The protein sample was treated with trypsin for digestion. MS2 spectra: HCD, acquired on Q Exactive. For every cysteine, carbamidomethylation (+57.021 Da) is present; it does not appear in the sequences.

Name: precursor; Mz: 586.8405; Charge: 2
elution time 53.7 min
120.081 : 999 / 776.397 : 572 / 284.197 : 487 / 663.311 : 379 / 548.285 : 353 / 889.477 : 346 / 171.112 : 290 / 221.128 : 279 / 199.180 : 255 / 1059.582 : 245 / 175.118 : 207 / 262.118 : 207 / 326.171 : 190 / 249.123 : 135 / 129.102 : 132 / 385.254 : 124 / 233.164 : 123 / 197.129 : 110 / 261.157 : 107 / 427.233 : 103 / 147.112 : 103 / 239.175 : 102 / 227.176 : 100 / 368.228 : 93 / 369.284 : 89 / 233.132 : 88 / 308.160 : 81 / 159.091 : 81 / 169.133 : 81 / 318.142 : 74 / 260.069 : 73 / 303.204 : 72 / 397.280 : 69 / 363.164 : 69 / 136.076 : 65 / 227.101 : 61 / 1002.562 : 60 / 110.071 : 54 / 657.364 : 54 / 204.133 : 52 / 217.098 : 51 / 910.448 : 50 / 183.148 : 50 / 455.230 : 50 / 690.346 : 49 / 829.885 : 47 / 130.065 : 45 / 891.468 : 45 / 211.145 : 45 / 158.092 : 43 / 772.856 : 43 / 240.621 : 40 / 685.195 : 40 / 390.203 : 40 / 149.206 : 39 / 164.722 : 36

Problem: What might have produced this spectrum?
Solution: IGLLLDM[Dioxidation]PLR (confidence 90%)

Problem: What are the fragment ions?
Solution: 158.092 (y1-NH3), 171.112 (b2), 175.118 (y1), 183.148 (internal PL-CO), 199.180 (internal LL-CO), 211.145 (internal PL), 227.176 (internal LL), 284.197 (b3), 368.228 (y3-NH3), 369.284 (a4), 385.254 (y3), 397.280 (b4), 548.285 (y4), 663.311 (y5), 776.397 (y6), 889.477 (y7), 1002.562 (y8), 1059.582 (y9)

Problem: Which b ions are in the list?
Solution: b2, b3 and b4.

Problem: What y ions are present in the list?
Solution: y1, y3, y4, y5, y6, y7, y8 and y9.